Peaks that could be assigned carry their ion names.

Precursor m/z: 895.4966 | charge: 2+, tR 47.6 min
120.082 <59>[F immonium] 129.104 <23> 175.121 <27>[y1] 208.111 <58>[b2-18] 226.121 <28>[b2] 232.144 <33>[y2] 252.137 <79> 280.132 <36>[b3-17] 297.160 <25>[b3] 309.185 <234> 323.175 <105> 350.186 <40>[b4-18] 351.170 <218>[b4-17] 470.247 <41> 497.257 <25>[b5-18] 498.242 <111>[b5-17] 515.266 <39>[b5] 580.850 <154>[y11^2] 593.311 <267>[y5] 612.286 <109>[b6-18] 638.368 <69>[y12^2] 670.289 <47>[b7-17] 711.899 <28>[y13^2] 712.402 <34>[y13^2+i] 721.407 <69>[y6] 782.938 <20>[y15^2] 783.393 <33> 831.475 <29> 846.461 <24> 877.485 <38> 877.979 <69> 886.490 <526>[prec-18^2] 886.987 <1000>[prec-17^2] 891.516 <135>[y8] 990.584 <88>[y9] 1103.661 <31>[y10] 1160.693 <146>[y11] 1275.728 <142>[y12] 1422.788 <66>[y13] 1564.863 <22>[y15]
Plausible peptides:
1. QPAAFN[Deamidated]GIVGLKPTYGR (confidence 99%)
Mods: deamidation on N6
Elemental formula: C82H128N22O23
Theoretical neutral mass: 1788.9523 Da
Neutral mass: 1788.979 Da
Order taken from the database: Q1-P2, G10-L11, P13-Y15

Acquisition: Five meat-spoiling bacteria (Brochothrix thermosphacta and four lactic acid bacteria of the genera Carnobacterium and Leuconostoc) were grown in a meat simulation medium under constant aeration with air, 100% N2, 30% CO2/70% O2 or 30% CO2/70% N2. The study asks how oxygen and carbon dioxide reshape each species' proteome, using label-free quantitative proteomics of exponential-phase cells from triplicate cultures. Sample conditions: material: bacterial cells; medium: meat simulation medium; time: exponential growth phase. Digest: trypsin. Fragment spectra were generated by HCD and measured on Q Exactive HF-X.